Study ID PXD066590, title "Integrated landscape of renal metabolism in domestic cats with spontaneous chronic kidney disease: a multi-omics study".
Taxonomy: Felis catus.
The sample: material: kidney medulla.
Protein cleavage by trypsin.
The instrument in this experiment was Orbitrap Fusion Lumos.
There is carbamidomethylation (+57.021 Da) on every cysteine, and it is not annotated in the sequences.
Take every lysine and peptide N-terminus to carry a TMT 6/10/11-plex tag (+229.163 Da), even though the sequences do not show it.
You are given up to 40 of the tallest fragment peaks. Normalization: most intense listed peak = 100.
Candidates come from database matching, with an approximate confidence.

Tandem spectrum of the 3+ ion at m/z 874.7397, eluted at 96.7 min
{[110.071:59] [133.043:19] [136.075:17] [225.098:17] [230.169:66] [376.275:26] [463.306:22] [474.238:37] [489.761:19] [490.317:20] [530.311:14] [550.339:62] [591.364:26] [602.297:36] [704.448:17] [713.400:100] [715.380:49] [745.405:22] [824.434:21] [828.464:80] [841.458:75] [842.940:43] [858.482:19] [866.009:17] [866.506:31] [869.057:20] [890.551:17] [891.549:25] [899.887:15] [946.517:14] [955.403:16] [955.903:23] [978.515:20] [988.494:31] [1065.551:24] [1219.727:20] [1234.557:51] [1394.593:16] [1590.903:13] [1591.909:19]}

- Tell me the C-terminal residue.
  Residue: lysine (K).

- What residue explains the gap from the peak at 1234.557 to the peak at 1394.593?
  The separation is 160.036, consistent with cysteine (C) with carbamidomethylation at residue mass 160.031.

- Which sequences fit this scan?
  {"EDQLLCMDCYSHQYSSK": "very strong, 99%"}

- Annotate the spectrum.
  110.07 immonium H
133.04 immonium C(cam)
136.08 immonium Y
225.10 int. SH
230.17 cleaved tag
376.28 y1
463.31 y2
474.24 b2
489.76 y6^2
550.34 y3
602.30 b3
713.40 y4
715.38 b4
824.43 y5-NH3
828.46 b5
841.46 y5
869.06 p-NH3^3
955.40 b13^2
955.90 b13^2 M+1
978.52 y6
988.49 b6
1065.55 y7
1234.56 b8
1394.59 b9

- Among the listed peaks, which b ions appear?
  b2, b3, b4, b5, b6, b8, b9 and b13.